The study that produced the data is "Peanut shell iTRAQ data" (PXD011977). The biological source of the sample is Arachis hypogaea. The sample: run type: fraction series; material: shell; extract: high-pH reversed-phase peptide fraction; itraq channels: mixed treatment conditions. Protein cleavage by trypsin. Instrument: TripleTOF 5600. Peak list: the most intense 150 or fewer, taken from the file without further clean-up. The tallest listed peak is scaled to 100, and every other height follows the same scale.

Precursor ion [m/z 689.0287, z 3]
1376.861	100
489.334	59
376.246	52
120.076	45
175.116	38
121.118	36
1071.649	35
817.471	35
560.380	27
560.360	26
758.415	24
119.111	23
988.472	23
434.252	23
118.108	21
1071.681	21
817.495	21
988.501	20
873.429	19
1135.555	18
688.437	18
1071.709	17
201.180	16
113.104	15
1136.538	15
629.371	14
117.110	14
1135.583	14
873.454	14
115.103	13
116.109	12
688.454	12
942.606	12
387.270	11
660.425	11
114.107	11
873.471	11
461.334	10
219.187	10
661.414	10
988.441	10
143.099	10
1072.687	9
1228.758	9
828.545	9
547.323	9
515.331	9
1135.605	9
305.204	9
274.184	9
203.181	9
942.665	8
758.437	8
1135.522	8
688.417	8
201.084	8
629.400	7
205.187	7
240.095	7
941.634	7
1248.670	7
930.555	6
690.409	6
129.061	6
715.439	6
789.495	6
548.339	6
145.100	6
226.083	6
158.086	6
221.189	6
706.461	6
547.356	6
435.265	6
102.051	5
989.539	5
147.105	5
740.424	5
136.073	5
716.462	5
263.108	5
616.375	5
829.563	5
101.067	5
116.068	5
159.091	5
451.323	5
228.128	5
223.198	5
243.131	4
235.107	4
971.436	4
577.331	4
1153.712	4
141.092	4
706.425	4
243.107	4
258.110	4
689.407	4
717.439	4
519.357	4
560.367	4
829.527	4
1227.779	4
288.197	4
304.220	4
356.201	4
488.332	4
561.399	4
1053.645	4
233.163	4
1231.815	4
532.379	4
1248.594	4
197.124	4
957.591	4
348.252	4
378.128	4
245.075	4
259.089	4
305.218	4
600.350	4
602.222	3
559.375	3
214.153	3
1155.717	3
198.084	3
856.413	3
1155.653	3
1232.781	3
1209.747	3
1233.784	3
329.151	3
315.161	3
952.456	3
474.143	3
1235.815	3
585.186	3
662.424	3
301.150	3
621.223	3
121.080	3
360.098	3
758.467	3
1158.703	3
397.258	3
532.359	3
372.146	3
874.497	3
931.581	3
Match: (+304.21)-ALAEQLFDDENQLVR
Estimated confidence: confident
Close rivals: none close
Formula: C83[13C]7H145N24[15N]O30 | Theoretical neutral mass: 2064.0794 Da | Mass error: -7.3 ppm | Share of listed intensity explained: 33% | Backbone bonds with an ion: 13 of 14 | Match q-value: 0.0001
Interpreted peaks: 113.10 reporter | 114.11 reporter | 115.10 reporter | 116.11 reporter | 117.11 reporter | 118.11 reporter | 119.11 reporter | 121.12 reporter | 175.12 y1 | 274.18 y2 | 348.25 a1 | 376.25 b1 | 378.13 int(FDD) | 387.27 y3 | 461.33 a2 | 474.14 int(DDEN) | 489.33 b2 | 515.33 y4 | 532.38 a3 | 560.37 b3 | 629.37 y5 | 758.42 y6 | 817.47 b5 | 856.41 y7-NH3 | 873.45 y7 | 930.56 b6 | 971.44 y8-NH3 | 988.47 y8 | 1135.52 y9